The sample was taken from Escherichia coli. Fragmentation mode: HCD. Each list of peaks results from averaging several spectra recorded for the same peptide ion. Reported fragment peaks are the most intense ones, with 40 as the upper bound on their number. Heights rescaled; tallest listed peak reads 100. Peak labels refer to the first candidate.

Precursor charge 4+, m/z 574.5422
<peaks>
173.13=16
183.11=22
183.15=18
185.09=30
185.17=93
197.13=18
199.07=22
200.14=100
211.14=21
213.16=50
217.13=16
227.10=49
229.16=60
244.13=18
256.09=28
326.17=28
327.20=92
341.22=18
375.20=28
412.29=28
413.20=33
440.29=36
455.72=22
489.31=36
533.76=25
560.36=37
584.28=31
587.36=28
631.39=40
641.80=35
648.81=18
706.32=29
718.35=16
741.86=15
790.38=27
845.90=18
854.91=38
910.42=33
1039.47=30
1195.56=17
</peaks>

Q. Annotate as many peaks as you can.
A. {"185.17": "a2", "327.20": "b3", "213.16": "b2", "631.39": "y6", "854.91": "y14 2+", "560.36": "y5", "489.31": "y4", "440.29": "b4", "413.20": "internal-PSID", "185.09": "internal-PS", "1039.47": "y7", "706.32": "y11 2+", "587.36": "b5", "412.29": "a4", "375.20": "internal-NIF", "648.81": "y10 2+", "341.22": "internal-LNI", "845.90": "y14-H2O 2+", "1195.56": "y9"}

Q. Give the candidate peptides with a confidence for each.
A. VLNIFPSIDTGVC[+305.0682]AASVRK - 99%

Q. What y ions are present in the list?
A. y4, y5, y6, y7, y9, y10, y11 and y14.